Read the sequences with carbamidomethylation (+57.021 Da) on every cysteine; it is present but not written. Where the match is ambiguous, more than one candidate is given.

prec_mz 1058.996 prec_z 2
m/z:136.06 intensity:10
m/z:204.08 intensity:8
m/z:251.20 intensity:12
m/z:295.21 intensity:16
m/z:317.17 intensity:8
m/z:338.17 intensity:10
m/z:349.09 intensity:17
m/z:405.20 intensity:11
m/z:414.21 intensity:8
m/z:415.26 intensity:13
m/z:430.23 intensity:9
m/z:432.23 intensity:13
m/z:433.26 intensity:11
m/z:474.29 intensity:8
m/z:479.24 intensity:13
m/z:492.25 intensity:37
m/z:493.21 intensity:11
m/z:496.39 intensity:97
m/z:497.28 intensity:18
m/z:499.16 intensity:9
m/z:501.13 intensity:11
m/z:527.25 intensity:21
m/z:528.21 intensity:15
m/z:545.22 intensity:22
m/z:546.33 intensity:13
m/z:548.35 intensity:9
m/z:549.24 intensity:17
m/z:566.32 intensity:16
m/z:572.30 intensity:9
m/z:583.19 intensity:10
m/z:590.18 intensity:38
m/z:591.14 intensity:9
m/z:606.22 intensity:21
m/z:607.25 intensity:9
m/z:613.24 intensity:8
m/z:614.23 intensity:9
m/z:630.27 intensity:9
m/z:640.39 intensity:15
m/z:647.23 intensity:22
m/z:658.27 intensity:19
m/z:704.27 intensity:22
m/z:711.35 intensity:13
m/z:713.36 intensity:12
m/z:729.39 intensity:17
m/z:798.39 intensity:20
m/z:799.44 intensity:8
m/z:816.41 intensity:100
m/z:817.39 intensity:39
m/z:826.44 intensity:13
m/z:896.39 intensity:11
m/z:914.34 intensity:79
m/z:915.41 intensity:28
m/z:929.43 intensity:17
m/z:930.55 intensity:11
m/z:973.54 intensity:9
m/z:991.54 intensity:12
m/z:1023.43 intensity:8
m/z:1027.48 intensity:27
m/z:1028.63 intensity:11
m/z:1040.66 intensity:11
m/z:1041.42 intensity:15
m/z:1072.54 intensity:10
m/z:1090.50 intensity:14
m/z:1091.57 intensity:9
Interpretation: LGSGDDISVFVIPLGGPGSYS(ph) (confidence 0.90); alternatively LGSGDDISVFVIPLGGPGS(ph)YS (confidence 0.05)
Chemical formula: C92H142N21O34P
Theoretical neutral mass: 2115.9766 Da
From protein: Protein phosphatase 1J (PPM1J, Q5JR12)
Position in protein: 485-505
Measured neutral mass: 2115.977 Da
Peak assignments (first sequence):
| m/z | ion |
|---|---|
| 816.41 | y9-H3PO4 |
| 914.34 | y9 |
| 590.18 | y5 |
| 492.25 | y5-H3PO4 |
| 915.41 | y9 M+1 |
| 1027.48 | y10 |
| 545.22 | b6 |
| 647.23 | y6 |
| 704.27 | y7 |
| 606.22 | y7-H3PO4 |
| 527.25 | b6-H2O |
| 658.27 | b7 |
| 549.24 | y6-H3PO4 |
| 929.43 | y10-H3PO4 |
| 349.09 | y2 |
| 640.39 | b7-H2O |
| 1090.50 | b11 |
| 826.44 | b9-H2O |
| 991.54 | b10 |
| 251.20 | y2-H3PO4 |
| 930.55 | y10-H3PO4 M+1 |
| 896.39 | y9-H2O |
| 136.06 | Y immonium |
| 1072.54 | b11-H2O |
| 338.17 | y3-H3PO4 |
| 973.54 | b10-H2O |
| 430.23 | b5 |
| 607.25 | y7-H3PO4 M+1 |
| 1091.57 | b11 M+1 |
| 591.14 | y5 M+1 |

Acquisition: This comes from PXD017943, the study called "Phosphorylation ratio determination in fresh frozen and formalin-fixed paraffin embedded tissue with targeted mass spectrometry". Material from Homo sapiens was analysed. Sample details: material: fresh frozen brain tissue; clinical group: normal brain. The instrument used was Orbitrap Fusion Lumos. Expect fragment mass errors of up to 0.5 m/z.